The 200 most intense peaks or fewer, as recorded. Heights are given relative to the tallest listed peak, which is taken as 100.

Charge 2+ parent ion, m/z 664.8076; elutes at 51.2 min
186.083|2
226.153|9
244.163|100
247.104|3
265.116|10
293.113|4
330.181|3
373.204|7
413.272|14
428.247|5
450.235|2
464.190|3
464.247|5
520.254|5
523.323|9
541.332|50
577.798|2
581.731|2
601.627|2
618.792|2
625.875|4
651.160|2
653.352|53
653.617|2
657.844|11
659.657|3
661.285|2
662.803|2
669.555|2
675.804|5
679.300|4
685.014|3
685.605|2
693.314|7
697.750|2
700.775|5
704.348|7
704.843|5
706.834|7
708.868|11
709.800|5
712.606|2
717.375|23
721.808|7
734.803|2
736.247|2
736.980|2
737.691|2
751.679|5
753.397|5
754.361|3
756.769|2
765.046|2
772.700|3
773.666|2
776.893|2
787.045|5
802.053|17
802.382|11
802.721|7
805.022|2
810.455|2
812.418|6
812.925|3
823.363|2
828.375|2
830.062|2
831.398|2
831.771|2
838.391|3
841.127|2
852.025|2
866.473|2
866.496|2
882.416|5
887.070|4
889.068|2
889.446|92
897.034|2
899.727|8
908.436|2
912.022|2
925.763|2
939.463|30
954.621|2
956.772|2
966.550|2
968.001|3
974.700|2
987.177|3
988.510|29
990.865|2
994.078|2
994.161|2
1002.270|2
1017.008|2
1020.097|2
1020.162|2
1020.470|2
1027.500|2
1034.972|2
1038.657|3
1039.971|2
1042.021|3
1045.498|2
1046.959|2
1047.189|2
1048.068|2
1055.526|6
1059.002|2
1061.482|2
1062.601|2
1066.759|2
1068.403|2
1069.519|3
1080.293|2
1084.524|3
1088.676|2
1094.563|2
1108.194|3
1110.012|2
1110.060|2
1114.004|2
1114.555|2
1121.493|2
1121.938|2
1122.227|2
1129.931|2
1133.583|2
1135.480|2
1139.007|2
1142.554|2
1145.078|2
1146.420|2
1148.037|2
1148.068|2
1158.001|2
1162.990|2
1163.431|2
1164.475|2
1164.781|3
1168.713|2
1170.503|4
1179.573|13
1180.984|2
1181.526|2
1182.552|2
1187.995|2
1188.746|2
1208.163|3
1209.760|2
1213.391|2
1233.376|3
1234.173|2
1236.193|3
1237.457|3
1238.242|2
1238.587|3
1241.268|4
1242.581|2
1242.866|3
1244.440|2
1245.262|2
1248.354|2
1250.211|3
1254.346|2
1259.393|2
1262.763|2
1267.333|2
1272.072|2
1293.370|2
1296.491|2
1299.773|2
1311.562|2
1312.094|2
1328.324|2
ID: EYPGEAAFYGPK 0.90
Chemical formula: C63H85N13O19
Explained intensity: 17%
Backbone bonds with an ion: 5 of 11
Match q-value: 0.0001
Neutral mass: 1327.601 Da
Interpreted peaks: y2 (244.163) | a2 (265.116) | b2 (293.113) | y4 (464.247) | y7 (753.397) | y9 (939.463) | y11-NH3 (1182.552)

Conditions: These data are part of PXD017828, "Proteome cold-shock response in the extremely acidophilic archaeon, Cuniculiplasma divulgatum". The sample comes from Cuniculiplasma divulgatum. Experimental condition: strain: S5 (JCM 30642T); material: cells; medium: modified DSMZ medium 88. Digest: trypsin.